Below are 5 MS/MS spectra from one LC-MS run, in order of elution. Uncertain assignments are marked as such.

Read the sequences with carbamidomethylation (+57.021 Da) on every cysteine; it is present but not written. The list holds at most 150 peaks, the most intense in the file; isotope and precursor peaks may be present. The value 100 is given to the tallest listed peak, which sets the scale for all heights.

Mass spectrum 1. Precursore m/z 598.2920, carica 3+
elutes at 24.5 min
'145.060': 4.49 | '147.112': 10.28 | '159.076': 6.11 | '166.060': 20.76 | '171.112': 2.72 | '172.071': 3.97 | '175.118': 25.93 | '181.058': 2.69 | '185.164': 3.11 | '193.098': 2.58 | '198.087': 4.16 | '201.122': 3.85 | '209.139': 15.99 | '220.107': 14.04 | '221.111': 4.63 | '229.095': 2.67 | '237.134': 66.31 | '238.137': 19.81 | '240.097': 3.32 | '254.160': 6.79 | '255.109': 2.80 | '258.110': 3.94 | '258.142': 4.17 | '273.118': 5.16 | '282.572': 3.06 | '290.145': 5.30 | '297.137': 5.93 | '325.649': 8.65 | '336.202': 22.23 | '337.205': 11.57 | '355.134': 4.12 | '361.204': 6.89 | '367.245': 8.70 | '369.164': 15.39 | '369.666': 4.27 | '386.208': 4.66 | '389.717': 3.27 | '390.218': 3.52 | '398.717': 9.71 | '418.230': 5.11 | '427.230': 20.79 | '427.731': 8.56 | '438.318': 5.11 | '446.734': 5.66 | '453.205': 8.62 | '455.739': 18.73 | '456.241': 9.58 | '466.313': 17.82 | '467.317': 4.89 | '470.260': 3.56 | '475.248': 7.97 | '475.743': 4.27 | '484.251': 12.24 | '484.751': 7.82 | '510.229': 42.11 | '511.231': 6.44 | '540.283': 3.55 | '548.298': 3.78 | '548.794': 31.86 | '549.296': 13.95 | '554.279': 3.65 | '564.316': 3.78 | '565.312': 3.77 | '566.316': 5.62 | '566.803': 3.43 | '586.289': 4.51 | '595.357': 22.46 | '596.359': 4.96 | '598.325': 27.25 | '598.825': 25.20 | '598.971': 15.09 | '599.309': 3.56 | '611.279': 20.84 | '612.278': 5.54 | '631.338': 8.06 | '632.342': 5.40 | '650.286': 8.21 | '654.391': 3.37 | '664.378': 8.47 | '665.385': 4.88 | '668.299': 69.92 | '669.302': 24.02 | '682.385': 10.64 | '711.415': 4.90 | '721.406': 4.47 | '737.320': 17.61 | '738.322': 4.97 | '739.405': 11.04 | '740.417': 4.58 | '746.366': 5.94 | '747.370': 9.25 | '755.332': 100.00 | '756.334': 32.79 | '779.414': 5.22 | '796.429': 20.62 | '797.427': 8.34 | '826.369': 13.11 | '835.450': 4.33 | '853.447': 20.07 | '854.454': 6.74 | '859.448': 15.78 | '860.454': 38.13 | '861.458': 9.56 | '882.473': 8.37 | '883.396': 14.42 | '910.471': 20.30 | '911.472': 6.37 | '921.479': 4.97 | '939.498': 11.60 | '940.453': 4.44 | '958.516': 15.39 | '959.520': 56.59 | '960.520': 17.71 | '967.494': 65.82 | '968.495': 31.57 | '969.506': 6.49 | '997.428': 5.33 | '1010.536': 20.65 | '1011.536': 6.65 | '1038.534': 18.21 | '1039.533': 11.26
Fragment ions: no assignments
Candidate: no peptide assigned

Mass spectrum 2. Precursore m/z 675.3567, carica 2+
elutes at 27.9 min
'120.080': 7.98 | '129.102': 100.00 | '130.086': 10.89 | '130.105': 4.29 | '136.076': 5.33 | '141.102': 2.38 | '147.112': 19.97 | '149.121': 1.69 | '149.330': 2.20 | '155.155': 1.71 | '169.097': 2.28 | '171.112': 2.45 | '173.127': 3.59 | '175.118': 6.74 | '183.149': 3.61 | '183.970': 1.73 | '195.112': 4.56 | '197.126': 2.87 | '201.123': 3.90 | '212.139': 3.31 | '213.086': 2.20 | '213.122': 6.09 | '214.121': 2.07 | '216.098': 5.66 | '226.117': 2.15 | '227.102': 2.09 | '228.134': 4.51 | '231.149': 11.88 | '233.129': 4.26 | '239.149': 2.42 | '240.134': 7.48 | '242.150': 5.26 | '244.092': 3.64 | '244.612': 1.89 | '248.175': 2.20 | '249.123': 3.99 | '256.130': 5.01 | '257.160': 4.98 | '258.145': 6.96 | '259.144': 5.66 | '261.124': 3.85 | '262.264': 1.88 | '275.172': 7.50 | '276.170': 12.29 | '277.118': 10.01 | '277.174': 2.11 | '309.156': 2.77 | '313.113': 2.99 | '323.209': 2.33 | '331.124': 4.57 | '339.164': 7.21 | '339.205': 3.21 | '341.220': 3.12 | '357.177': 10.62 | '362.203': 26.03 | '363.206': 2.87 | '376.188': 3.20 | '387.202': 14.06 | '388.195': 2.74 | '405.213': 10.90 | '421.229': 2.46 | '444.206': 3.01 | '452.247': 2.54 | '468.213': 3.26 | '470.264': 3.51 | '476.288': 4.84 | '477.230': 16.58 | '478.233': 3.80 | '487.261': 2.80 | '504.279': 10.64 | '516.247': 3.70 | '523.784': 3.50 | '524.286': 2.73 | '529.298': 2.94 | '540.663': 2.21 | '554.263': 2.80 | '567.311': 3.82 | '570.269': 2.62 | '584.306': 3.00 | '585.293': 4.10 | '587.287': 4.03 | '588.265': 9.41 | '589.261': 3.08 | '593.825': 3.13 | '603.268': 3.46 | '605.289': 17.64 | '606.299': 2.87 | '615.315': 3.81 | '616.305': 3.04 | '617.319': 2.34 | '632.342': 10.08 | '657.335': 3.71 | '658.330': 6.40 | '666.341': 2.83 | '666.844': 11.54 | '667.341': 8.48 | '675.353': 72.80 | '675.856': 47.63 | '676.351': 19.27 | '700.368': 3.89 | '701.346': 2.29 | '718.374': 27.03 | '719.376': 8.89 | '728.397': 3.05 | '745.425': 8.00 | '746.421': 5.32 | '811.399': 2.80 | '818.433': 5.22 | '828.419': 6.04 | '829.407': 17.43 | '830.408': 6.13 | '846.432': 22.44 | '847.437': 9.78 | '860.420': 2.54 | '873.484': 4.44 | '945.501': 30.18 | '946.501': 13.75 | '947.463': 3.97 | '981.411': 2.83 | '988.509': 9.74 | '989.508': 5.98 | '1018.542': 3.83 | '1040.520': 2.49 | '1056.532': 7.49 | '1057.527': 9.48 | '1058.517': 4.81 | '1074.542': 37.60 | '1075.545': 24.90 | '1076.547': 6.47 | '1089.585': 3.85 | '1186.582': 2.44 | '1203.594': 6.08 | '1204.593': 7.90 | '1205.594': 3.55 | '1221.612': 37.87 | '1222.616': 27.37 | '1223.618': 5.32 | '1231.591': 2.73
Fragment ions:
ion	m/z
imm F	120.08
y1-18	129.10
y1-17	130.09
y1-18+i	130.11
y1	147.11
b2-18	240.13
b2	258.15
internal INL	341.22
b3-18	387.20
b3	405.21
y5-17	588.27
y5	605.29
b5-17	615.32
b5	632.34
precursor-17(2+)	666.84
precursor-17(2+)+i	667.34
precursor(2+)	675.35
precursor(2+)+i	675.86
y6-18	700.37
y6-17	701.35
y6	718.37
y6+i	719.38
b6-17	728.40
b6	745.43
b6+i	746.42
y8	945.50
y8+i	946.50
b10-17	1186.58
b10	1203.59
y10-17	1204.59
y10-17+i	1205.59
y10	1221.61
y10+i	1222.62
y10+2i	1223.62
Candidate: KEFINLTQDNK
Certainty: weak
Alternative assignments: EFINTLQDNKK (very weak)

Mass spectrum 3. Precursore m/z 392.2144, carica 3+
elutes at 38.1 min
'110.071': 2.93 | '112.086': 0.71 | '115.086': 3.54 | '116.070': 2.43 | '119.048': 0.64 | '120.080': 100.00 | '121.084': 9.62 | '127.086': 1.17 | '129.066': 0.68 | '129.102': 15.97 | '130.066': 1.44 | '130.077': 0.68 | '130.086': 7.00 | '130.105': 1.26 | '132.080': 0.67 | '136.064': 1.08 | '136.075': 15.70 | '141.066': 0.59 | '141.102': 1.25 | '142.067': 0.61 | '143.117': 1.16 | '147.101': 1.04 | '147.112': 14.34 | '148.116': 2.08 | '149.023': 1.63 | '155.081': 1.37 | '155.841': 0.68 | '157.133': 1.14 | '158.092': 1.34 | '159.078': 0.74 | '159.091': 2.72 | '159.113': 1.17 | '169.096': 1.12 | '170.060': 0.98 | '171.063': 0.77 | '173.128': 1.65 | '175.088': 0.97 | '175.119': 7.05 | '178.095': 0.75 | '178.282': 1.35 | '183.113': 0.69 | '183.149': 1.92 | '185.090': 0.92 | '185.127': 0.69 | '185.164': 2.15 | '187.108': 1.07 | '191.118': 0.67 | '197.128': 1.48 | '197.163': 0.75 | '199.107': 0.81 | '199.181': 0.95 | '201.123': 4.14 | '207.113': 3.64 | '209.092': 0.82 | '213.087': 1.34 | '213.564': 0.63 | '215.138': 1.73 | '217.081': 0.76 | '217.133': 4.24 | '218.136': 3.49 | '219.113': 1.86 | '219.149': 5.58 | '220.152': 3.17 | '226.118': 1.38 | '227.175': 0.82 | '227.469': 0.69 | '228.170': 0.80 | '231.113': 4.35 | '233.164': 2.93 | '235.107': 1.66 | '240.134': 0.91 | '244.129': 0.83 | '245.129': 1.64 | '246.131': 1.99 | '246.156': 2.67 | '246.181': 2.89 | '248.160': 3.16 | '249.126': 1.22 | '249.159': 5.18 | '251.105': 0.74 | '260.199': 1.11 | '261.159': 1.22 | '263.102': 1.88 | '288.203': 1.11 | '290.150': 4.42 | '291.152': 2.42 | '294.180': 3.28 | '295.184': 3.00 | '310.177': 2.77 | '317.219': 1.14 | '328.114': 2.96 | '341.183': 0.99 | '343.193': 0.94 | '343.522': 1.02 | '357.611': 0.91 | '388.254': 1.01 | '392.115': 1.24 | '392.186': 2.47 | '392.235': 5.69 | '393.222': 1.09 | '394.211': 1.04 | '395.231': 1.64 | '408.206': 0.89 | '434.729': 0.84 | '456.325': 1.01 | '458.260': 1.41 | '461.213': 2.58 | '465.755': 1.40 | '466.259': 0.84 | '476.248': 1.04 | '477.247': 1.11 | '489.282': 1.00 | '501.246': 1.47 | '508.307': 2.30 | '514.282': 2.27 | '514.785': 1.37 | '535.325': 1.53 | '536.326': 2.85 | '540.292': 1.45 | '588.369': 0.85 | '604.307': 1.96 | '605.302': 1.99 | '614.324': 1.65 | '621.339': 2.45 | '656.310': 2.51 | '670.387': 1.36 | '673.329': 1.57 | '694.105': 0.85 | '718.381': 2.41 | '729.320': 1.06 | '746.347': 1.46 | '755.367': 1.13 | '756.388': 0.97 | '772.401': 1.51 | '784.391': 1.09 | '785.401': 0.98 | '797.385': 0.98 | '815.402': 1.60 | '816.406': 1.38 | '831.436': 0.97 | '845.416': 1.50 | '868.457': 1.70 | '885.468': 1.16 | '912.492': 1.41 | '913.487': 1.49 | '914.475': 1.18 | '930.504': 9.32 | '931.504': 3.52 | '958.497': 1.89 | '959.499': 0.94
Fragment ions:
ion	m/z
imm F	120.08
imm F+i	121.08
y1-18	129.10
y1-17	130.09
y1	147.11
y1+i	148.12
internal TL-18	197.13
internal SF-28	207.11
internal TL	215.14
b2-18	226.12
internal FT-18	231.11
internal SF	235.11
b2	244.13
internal FT	249.13
y2	294.18
y3	395.23
y8(2+)	465.76
y8(2+)+i	466.26
y4	508.31
y8-18	912.49
y8	930.50
y8+i	931.50
Candidate: KDSSFTLTFK selected as M+1
Certainty: strong

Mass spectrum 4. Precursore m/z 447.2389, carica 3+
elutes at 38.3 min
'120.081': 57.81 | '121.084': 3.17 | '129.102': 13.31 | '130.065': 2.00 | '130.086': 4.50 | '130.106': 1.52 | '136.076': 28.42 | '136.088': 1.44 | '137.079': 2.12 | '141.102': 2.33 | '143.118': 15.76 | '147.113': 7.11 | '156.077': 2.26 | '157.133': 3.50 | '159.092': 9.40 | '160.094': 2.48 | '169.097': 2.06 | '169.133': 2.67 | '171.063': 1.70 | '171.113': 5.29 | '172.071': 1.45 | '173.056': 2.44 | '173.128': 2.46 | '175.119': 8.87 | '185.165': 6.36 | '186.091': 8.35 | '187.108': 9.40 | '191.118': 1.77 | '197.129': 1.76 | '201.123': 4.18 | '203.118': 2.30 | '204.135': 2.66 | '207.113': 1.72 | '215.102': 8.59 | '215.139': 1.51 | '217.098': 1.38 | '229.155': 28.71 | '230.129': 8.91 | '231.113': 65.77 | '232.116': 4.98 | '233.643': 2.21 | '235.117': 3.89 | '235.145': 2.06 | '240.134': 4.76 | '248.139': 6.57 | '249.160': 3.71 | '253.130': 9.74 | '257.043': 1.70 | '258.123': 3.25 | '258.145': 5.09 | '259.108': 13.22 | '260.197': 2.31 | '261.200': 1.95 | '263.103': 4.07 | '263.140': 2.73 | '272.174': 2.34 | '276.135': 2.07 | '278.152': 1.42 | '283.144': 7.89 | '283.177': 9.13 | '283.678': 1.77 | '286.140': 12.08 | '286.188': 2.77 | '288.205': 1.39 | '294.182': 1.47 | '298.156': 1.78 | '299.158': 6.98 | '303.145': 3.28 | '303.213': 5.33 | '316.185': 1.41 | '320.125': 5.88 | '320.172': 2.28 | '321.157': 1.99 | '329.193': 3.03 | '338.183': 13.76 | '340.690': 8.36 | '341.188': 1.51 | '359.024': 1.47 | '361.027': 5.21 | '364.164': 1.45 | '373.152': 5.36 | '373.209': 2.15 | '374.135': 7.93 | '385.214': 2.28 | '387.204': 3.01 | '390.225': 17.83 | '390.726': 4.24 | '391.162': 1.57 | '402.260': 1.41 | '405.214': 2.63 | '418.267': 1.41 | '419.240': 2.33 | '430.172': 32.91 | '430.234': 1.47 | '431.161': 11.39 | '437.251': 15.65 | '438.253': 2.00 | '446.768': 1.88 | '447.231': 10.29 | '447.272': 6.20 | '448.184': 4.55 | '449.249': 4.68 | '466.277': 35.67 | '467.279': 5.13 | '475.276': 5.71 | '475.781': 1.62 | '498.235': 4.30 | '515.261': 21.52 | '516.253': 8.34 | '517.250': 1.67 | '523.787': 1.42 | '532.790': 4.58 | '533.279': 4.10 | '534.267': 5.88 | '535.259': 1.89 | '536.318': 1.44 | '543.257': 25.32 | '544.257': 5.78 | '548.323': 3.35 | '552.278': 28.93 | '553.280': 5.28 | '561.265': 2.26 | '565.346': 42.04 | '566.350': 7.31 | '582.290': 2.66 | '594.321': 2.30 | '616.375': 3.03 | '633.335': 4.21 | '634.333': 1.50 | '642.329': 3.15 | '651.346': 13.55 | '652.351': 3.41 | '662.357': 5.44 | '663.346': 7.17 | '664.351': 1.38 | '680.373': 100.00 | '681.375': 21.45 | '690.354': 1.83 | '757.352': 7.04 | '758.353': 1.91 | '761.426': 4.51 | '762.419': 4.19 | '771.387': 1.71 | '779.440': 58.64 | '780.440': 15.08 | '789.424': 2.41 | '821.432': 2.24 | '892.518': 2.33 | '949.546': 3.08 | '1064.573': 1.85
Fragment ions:
ion	m/z
imm F	120.08
imm F+i	121.08
y1-18	129.10
y1-17	130.09
y1-18+i	130.11
imm Y	136.08
imm Y+i	137.08
internal GL-28	143.12
y1	147.11
internal GL	171.11
internal N(deam)G	173.06
internal VD-28	187.11
internal VD	215.10
y3(2+)	233.64
internal VY-28	235.15
a2	248.14
b2-18	258.12
b2-17	259.11
internal FN(deam)	263.10
internal VY	263.14
b2	276.14
y4(2+)	283.18
y4(2+)+i	283.68
internal N(deam)GL	286.14
y2-17	286.19
y2	303.21
internal FN(deam)G	320.13
internal YR	320.17
y5(2+)	340.69
b3-18	373.15
b3-17	374.14
y6(2+)	390.23
y6(2+)+i	390.73
b3	391.16
internal VYR	419.24
b4-18	430.17
y3-17	449.25
y3	466.28
y3+i	467.28
y8(2+)	475.28
y8(2+)+i	475.78
y9-18(2+)	523.79
y9(2+)	532.79
internal DVYR	534.27
b5-18	543.26
b5-18+i	544.26
y4-17	548.32
b5	561.27
y4	565.35
y4+i	566.35
b6-18	642.33
y5-18	662.36
y5-17	663.35
y5-17+i	664.35
y5	680.37
y5+i	681.38
b7-18	757.35
b7-18+i	758.35
y6-18	761.43
y6-17	762.42
y6	779.44
y6+i	780.44
y7	892.52
y8	949.55
y9	1064.57
Candidate: QFN(deam)GLVDVYRK
Certainty: very strong

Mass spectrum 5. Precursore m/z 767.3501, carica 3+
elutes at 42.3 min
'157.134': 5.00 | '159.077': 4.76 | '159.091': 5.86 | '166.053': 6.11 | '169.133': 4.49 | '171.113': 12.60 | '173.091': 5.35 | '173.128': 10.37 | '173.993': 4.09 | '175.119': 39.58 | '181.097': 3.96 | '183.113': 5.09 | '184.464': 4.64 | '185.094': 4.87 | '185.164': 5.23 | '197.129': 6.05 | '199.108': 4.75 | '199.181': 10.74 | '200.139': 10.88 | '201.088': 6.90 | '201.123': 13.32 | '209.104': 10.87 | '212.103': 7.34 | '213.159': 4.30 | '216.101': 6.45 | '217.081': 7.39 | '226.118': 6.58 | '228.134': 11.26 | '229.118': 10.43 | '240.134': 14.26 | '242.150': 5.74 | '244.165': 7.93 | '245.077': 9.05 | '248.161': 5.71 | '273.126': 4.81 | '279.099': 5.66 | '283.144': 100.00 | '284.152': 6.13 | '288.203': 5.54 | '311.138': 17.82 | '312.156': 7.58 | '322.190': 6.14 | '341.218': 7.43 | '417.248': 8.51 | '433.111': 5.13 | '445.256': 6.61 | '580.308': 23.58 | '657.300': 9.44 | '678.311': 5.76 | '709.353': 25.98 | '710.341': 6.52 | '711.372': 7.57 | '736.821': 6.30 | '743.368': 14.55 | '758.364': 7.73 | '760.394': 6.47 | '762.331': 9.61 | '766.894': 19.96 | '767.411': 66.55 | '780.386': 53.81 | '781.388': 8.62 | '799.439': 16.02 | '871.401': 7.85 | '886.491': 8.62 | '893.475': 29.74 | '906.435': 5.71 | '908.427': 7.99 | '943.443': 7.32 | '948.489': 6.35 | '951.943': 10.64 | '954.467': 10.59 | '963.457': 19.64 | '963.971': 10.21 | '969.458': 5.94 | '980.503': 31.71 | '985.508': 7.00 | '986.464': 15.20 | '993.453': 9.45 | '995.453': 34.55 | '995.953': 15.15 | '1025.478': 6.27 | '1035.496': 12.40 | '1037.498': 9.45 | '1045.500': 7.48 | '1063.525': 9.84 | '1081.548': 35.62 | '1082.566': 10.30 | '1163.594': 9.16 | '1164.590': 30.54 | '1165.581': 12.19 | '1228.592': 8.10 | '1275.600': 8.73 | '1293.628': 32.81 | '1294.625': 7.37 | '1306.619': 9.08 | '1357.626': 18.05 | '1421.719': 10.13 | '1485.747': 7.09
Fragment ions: no assignments
Candidate: no confident match

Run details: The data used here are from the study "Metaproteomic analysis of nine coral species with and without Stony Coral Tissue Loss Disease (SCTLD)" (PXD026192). Experimental condition: organism: Dichocoenia stokesii; material: coral nubbin (tissue with skeleton). The proteins were cleaved with trypsin. What were the spectra measured on? Orbitrap Fusion Lumos.